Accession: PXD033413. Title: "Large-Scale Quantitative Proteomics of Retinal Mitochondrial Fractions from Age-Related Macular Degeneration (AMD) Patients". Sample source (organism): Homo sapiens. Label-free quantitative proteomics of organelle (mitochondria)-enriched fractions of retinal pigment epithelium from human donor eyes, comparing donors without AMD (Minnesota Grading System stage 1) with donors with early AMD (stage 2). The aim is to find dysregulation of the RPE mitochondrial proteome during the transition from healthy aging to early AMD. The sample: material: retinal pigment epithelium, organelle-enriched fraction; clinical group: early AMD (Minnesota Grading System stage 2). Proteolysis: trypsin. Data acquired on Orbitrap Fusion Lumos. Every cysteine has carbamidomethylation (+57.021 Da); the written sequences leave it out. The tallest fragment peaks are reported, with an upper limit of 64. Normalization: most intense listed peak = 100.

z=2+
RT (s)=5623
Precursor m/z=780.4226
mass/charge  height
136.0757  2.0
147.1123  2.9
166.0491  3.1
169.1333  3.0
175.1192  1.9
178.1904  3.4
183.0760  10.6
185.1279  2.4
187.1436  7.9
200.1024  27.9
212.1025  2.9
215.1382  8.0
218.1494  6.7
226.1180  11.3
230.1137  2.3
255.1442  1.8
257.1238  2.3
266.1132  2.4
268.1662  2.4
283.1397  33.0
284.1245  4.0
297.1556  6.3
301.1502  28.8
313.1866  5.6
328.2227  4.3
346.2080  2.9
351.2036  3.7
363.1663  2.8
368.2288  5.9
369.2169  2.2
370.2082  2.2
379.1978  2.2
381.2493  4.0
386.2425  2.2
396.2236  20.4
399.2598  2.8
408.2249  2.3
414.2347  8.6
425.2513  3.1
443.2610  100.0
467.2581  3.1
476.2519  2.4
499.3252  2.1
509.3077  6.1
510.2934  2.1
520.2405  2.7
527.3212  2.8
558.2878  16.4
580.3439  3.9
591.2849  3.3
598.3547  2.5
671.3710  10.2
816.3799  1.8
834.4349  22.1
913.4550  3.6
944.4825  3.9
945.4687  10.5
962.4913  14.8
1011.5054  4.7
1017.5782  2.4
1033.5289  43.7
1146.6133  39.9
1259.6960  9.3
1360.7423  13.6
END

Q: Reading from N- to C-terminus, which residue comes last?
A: K, that is, lysine.

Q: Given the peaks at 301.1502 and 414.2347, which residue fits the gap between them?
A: A residue mass of 113.0841, that of leucine or isoleucine (L/I), matches the observed gap of 113.0845.

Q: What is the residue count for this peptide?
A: 14 residues long.

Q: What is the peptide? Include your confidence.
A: AQTILAQYLDPQAK 0.99

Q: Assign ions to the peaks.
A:
m/z 443.2610: y4
m/z 1033.5289: y9
m/z 1146.6133: y10
m/z 283.1397: b3-H2O
m/z 301.1502: b3
m/z 200.1024: b2
m/z 834.4349: y7
m/z 396.2236: b4-H2O
m/z 558.2878: y5
m/z 962.4913: y8
m/z 1360.7423: y12
m/z 226.1180: int. PQ
m/z 183.0760: b2-NH3
m/z 945.4687: y8-NH3
m/z 671.3710: y6
m/z 1259.6960: y11
m/z 414.2347: b4
m/z 215.1382: int. TI
m/z 187.1436: int. TI-CO
m/z 218.1494: y2
m/z 297.1556: int. PQA
m/z 509.3077: b5-H2O
m/z 313.1866: int. LAQ
m/z 328.2227: int. TIL
m/z 284.1245: b3-NH3
m/z 944.4825: y8-H2O
m/z 580.3439: b6-H2O
m/z 425.2513: y4-H2O
m/z 212.1025: int. QT-H2O
m/z 147.1123: y1
m/z 346.2080: y3
m/z 399.2598: int. TILA
m/z 363.1663: int. AQY
m/z 527.3212: b5
m/z 520.2405: int. QYLD
m/z 598.3547: b6
m/z 476.2519: int. LAQY
m/z 185.1279: int. LA
m/z 230.1137: int. QT
m/z 510.2934: b5-NH3
m/z 499.3252: a5
m/z 136.0757: immonium Y

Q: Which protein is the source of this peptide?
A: Rhodopsin kinase GRK1 (GRK1, Q15835), residues 107 to 120.

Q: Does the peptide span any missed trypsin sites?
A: There are none.

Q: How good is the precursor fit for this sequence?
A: Error -3.1 ppm vs. calculated m/z 780.4250.

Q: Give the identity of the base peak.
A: Ion: y4. m/z: 443.2610. Corresponds to the last 4 residues (PQAK), charge 1+.